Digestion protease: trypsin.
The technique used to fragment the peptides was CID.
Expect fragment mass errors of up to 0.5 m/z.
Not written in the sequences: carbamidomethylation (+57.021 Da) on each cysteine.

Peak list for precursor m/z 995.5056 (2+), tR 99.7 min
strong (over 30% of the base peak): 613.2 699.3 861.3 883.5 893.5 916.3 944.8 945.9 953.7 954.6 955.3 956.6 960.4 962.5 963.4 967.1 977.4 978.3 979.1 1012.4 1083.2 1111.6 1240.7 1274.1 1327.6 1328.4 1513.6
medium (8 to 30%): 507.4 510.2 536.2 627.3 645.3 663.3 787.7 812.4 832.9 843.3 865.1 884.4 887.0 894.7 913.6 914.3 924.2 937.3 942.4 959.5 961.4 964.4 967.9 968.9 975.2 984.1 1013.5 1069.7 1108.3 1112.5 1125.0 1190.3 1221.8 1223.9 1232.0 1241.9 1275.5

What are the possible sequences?
ETVFSVSEVEALYELFK
Confidence: 0.99

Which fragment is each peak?
536.2 [y(4) or a(5)], 645.3 [b(6)-H2O], 663.3 [b(6)], 699.3 [y(5)], 812.4 [y(6)], 883.5 [y(7)], 884.4 [y(7) 13C], 960.4 [b(9)-H2O], 961.4 [b(9)-H2O 13C], 978.3 [b(9)], 979.1 [b(9) 13C], 1012.4 [y(8)], 1013.5 [y(8) 13C], 1111.6 [y(9)], 1112.5 [y(9) 13C], 1240.7 [y(10)], 1241.9 [y(10) 13C], 1327.6 [y(11)], 1328.4 [y(11) 13C], 1513.6 [y(13)]

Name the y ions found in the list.
y5, y6, y7, y8, y9, y10, y11 and y13.

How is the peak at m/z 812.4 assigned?
The peak at m/z 812.4 is y(6): the last 6 residues (LYELFK), charge 1+.